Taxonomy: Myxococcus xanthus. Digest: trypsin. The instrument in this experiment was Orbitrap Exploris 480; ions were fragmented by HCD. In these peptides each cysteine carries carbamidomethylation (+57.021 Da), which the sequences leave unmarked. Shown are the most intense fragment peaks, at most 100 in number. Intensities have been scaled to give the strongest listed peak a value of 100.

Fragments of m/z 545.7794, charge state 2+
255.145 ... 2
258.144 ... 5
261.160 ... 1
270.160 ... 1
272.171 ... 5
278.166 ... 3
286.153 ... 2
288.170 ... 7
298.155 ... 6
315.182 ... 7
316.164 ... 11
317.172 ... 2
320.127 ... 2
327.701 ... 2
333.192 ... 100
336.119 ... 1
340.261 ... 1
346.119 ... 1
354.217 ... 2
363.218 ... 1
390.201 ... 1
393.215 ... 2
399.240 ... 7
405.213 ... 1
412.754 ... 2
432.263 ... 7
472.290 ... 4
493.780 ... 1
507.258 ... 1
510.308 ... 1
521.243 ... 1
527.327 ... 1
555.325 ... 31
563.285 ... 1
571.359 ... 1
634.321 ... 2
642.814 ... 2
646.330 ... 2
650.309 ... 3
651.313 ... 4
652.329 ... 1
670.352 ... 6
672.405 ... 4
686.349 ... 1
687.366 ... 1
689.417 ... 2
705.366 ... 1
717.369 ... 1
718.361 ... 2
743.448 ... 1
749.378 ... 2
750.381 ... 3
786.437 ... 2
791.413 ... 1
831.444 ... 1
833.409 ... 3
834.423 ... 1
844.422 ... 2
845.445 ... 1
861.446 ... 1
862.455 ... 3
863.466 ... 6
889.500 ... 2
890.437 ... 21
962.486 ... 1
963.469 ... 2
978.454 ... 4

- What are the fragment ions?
  y2+ at 272.171; y5+ at 555.325; y5++ at 278.166; y6+ at 670.352; y7+ at 833.409; y8+ at 890.437; b3+ at 258.144; y2-NH3+ at 255.145; y3-NH3+ at 354.217; internal GYD at 336.119

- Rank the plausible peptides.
  1. SLGYDPSVPR - 0.99

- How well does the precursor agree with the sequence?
  Theoretical m/z 545.7800; mass error -1.1 ppm.